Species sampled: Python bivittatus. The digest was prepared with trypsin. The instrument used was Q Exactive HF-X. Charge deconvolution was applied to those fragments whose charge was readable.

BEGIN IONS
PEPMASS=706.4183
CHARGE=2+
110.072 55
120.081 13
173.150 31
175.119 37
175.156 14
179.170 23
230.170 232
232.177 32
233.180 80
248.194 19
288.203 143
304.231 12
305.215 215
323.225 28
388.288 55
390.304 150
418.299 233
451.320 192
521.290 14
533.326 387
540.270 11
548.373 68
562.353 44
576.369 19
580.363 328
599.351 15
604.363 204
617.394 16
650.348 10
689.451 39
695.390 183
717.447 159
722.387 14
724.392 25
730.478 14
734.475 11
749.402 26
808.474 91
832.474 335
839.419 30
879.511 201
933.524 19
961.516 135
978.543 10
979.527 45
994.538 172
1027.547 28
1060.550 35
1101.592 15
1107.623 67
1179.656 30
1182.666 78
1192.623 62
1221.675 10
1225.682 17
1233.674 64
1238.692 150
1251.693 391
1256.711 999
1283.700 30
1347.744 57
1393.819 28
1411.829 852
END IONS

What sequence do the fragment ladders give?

The precursor's neutral mass is 1410.822 Da, given m/z 706.4183 and charge 2+.

Reading from the C-terminal end, the y series starts at water plus a proton (19.018):
y1 451.320: +432.302 = K(+304.21)
y2 580.363: +129.043 = E
y3 695.390: +115.027 = D
y4 808.474: +113.084 = L/I
y5 879.511: +71.037 = A
y6 994.538: +115.027 = D
Remainder from the last y ion to MH+: 417.29 = L/I with the terminal +304.21

The b series is read from the N-terminus and starts from a proton (1.007):
b1 418.299: +417.292 = L/I with the terminal +304.21
b2 533.326: +115.027 = D
b3 604.363: +71.037 = A
b4 717.447: +113.084 = L/I
b5 832.474: +115.027 = D
b6 961.516: +129.042 = E
Step from the final b ion to the whole peptide (MH+ - H2O): 432.30 = K(+304.21)

Peptide matched to the spectrum: [TMTpro]-IDALDEK[TMTpro], computed mass 1410.822 Da. Telling L from I takes more than these masses.

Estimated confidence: 99%
Peak assignments: intact tag = 305.215, a1 = 390.304, b1 = 418.299, y1 = 451.320, b2 = 533.326, y2-H2O = 562.353, a3 = 576.369, y2 = 580.363, b3 = 604.363, a4 = 689.451, y3 = 695.390, b4 = 717.447, y4 = 808.474, b5 = 832.474, y5 = 879.511, a6 = 933.524, b6 = 961.516, y6 = 994.538, prec = 1411.829